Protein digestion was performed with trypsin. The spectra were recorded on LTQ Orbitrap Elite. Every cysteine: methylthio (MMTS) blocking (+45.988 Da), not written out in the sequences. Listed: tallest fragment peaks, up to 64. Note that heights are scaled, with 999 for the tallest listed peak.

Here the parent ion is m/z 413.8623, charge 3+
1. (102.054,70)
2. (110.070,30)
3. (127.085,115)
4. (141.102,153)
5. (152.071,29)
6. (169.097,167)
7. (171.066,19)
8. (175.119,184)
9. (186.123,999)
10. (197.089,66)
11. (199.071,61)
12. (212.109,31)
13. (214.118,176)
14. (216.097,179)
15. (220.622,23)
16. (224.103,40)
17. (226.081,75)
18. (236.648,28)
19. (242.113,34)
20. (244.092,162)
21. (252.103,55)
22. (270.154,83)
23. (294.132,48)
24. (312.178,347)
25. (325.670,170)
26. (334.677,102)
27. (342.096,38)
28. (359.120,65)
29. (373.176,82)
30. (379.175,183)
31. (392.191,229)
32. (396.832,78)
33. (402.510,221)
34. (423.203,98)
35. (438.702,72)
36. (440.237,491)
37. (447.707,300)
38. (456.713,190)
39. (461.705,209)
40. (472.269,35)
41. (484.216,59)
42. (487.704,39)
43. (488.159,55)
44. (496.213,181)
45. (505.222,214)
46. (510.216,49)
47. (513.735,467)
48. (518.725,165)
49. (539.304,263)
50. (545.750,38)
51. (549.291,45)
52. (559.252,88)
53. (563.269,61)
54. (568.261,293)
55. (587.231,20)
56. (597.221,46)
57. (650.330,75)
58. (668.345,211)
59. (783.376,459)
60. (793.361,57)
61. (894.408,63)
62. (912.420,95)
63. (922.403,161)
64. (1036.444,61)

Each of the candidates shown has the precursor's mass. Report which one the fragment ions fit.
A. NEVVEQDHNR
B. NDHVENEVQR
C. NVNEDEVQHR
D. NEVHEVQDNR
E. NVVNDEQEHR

C, i.e. NVNEDEVQHR.

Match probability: 99%
Labelled peaks: 102.054 (imm. E) | 110.070 (imm. H) | 175.119 (y_1) | 186.123 (a_2) | 197.089 (b_2-NH3) | 212.109 (y_3-NH3++) | 214.118 (b_2) | 216.097 (internal NE-CO) | 220.622 (y_3++) | 226.081 (internal NE-H2O) | 244.092 (internal NE) | 270.154 (y_4++) | 312.178 (y_2) | 325.670 (y_5-H2O++) | 334.677 (y_5++) | 359.120 (internal NED) | 392.191 (y_6++) | 440.237 (y_3) | 447.707 (y_7-H2O++) | 456.713 (y_7++) | 488.159 (internal NEDE) | 505.222 (y_8-NH3++) | 513.735 (y_8++) | 539.304 (y_4) | 563.269 (y_9++) | 650.330 (y_5-H2O) | 668.345 (y_5) | 783.376 (y_6) | 894.408 (y_7-H2O) | 912.420 (y_7)